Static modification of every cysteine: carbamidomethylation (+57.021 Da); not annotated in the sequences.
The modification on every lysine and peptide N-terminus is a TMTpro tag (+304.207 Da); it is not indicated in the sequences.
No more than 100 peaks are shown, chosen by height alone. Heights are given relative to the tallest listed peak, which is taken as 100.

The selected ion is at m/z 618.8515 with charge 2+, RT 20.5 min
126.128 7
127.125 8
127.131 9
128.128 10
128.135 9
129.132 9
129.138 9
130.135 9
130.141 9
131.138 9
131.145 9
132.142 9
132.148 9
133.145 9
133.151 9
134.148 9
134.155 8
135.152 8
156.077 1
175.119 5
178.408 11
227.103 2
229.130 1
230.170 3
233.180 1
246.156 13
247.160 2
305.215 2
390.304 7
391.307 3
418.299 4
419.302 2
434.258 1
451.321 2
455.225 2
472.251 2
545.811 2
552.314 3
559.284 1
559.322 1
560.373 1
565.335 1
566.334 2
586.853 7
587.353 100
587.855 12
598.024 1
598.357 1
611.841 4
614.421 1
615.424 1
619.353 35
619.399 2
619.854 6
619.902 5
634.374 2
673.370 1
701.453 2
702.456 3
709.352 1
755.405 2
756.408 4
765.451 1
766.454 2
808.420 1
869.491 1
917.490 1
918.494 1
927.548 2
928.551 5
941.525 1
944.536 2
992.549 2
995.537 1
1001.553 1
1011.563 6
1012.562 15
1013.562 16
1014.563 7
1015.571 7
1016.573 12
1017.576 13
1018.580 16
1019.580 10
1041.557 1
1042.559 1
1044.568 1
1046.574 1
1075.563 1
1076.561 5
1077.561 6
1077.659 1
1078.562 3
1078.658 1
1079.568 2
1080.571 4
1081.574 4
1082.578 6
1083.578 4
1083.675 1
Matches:
#1 IM(+15.99)LSPEAR (high, 90%)
Calculated mass: 1235.6868 Da | Precursor error: +1.3 ppm | Explained intensity: 37% | Backbone bonds with an ion: 6 of 7 | Source protein: NAD kinase (NADK, O95544) | Protein positions: 368-375 | Stretches of unproven order: P5-E6
Peak annotations:
  126.128 reporter ion
  127.125 reporter ion
  127.131 reporter ion
  128.128 reporter ion
  128.135 reporter ion
  129.132 reporter ion
  129.138 reporter ion
  130.135 reporter ion
  130.141 reporter ion
  131.138 reporter ion
  131.145 reporter ion
  132.142 reporter ion
  132.148 reporter ion
  133.145 reporter ion
  133.151 reporter ion
  134.148 reporter ion
  134.155 reporter ion
  135.152 reporter ion
  175.119 y1+
  229.130 y2-NH3+
  246.156 y2+
  247.160 y2+ 13C
  305.215 tag ion
  390.304 a1+
  391.307 a1+ 13C
  418.299 b1+
  419.302 b1+ 13C
  455.225 y4-NH3+
  472.251 y4+
  559.284 y5+
  565.335 b2+
  586.853 p-CH4SO++
  614.421 b3-CH4SO+
  701.453 b4-CH4SO+
  755.405 y7-CH4SO+
  765.451 b4+
  927.548 b6-CH4SO+
  1044.568 b7-H2O+

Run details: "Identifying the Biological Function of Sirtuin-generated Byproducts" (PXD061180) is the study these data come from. Sample origin: Homo sapiens. Sample conditions: strain: HCT116; material: cell lysate; extract: soluble fraction after 48-58 °C heat gradient; multiplexed treatments: water control, O-acetyl-ADP-ribose, ADP-ribose, nicotinamide, NAD, AMP (1 mM each). The proteins were cleaved with trypsin. The fragmentation method was HCD, and the measurements were made on Orbitrap Fusion Lumos.